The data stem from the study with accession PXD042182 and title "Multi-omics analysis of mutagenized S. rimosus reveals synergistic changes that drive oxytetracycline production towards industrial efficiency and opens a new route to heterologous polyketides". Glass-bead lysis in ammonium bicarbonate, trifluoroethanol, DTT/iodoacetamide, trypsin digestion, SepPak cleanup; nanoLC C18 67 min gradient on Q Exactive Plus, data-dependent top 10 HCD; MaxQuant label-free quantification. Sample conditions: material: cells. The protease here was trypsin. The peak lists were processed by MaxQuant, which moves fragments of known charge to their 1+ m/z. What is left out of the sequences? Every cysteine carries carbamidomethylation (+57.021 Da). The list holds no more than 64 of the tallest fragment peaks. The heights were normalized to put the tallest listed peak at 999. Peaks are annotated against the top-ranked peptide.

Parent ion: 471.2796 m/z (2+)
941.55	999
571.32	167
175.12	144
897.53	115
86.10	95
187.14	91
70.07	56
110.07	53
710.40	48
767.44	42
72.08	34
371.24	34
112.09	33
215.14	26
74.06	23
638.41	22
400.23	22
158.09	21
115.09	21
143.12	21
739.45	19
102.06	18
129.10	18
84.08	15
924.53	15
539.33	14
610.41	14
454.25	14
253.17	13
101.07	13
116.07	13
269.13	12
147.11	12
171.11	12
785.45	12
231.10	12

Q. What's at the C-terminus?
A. R, arginine.

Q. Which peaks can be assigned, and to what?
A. y1+ (175.12) | y5+ (571.32) | b2+ (215.14) | b3+ (371.24) | b5+ (539.33) | b7+ (767.44) | y1-NH3+ (158.09) | y6-NH3+ (710.40) | a1+ (74.06) | a2+ (187.14) | precursor+ (941.55) | imm(P) (70.07) | imm(V) (72.08) | imm(L/I) (86.10) | imm(E) (102.06) | imm(R-NH3) (112.09)

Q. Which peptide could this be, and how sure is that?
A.
* TLRPAVER (99%)

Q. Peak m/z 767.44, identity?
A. It is b7+ at m/z 767.44: the first 7 residues (TLRPAVE), charge 1+.

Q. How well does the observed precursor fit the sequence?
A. The calculated value is m/z 471.2800, and the resulting error is -0.8 ppm.